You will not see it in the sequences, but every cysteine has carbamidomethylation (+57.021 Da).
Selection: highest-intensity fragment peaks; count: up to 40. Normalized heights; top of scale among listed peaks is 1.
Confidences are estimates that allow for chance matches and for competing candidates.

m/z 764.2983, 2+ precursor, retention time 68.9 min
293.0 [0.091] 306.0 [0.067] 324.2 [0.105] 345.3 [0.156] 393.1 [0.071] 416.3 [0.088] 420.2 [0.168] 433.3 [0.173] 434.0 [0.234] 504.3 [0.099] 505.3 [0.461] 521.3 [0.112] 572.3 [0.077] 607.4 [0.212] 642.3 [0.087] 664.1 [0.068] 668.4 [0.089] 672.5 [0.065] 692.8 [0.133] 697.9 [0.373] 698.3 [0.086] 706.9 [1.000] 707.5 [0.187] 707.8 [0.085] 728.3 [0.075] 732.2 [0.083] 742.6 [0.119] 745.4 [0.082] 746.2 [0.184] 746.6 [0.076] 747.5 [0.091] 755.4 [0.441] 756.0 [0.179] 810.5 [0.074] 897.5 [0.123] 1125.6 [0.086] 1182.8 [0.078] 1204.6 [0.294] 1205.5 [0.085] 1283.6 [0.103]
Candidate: YCCFNDFSTTGR
Certainty: 99%
Precursor mass error: -6.4 ppm
Matched intensity: 26%
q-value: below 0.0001
Protein match: WDR5-like beta-propeller domain-containing protein (AB1Y20_002055, A0AB34J803)
Taxon: Prymnesium parvum
Order taken from the database: Y1-C2, C3-F4, S8-R12
Matched peaks:
b2-18: 306.0
b2: 324.2
y4-18: 416.3
y5-17: 504.3
y5: 521.3
y6: 668.4
b5-17: 728.3
b5: 745.4
precursor-18^2: 755.4
y8: 897.5
y10: 1204.6
y10 iso1: 1205.5

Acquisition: Derived from Prymnesium parvum. The sample: strain: 12B1; material: lyophilized cell pellet; extract: tryptic peptides (urea/SDS lysate). Enzymatic digestion was performed using trypsin. The measurements used Orbitrap Fusion as the mass spectrometer and CID for fragmentation. Expect fragment mass errors of up to 0.5 m/z.